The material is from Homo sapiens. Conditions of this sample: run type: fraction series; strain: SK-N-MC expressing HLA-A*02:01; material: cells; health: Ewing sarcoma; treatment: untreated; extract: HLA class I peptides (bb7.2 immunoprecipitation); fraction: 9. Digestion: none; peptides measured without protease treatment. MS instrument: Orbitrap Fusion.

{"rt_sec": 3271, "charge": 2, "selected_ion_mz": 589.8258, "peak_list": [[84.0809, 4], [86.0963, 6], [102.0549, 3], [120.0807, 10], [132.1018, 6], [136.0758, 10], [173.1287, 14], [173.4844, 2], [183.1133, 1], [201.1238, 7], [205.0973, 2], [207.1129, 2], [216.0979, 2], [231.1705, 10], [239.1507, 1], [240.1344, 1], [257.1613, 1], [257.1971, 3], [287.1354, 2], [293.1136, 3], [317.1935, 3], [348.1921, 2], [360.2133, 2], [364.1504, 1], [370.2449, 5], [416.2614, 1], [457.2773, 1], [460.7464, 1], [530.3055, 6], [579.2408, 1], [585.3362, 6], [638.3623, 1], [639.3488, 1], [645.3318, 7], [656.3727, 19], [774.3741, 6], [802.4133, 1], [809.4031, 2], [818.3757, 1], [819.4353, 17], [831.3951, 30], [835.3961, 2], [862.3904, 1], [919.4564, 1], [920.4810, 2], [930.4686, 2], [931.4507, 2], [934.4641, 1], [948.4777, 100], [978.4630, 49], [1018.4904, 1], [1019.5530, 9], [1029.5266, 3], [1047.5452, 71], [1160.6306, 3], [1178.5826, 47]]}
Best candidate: KQISQAYEVL (secure)
Chemical formula: C53H87N13O17
Error: +2.3 ppm
Backbone bonds with an ion: 8 of 9
Protein match: DnaJ homolog subfamily A member 1 (DNAJA1, P31689)
Residues: 46-55
Taxon: Homo sapiens
Measured neutral mass: 1177.637 Da
Peak labels: 132.10 -> y1; 231.17 -> y2; 360.21 -> y3; 809.40 -> y7; 257.16 -> b2; 370.24 -> b3; 457.28 -> b4; 585.34 -> b5; 656.37 -> b6; 819.44 -> b7; 948.48 -> b8; 1047.55 -> b9; 239.15 -> b2-H2O; 240.13 -> b2-NH3; 638.36 -> b6-H2O; 639.35 -> b6-NH3; 802.41 -> b7-NH3; 930.47 -> b8-H2O; 931.45 -> b8-NH3; 920.48 -> a8; 1019.55 -> a9; 216.10 -> SQ internal; 287.14 -> SQA internal; 293.11 -> YE internal; 364.15 -> AYE internal; 84.08 -> imm(K-NH3); 86.10 -> imm(L/I); 102.05 -> imm(E); 136.08 -> imm(Y)
Another precursor seems to contribute: SLFGEDNVRAA [z=2] - 201.12 -> b2; 317.19 -> y3; 348.19 -> b3; 416.26 -> y4; 530.31 -> y5; 645.33 -> y6; 774.37 -> y7; 831.40 -> y8; 862.39 -> b8; 978.46 -> y9; 1018.49 -> b9